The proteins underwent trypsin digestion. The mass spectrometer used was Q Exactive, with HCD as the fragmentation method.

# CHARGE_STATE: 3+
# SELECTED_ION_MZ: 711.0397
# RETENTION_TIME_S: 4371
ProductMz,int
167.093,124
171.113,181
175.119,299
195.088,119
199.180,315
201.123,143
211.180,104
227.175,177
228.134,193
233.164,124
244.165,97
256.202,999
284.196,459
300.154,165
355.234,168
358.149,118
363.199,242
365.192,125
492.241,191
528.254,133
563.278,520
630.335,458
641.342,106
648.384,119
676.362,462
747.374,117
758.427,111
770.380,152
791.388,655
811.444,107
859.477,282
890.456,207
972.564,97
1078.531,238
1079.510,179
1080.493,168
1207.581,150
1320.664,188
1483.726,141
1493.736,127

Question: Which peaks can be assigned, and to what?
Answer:
- y1, 175.119
- y3, 363.199
- y4, 492.241
- y5, 563.278
- y6, 676.362
- y7, 791.388
- y8, 890.456
- y10, 1078.531
- y11, 1207.581
- y12, 1320.664
- y13, 1483.726
- b1, 171.113
- b2, 284.196
- b3, 355.234
- b6, 648.384
- b7, 811.444
- a2, 256.202
- GH-CO internal, 167.093
- GH internal, 195.088
- TV internal, 201.123
- AVG internal, 228.134
- DIA internal, 300.154
- GHY internal, 358.149
- AVGH internal, 365.192

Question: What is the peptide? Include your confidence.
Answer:
1. [Carbamidomethyl]-LLAVGHYLESTVDIAESTR (confidence 90%)

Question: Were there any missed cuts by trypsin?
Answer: No, none.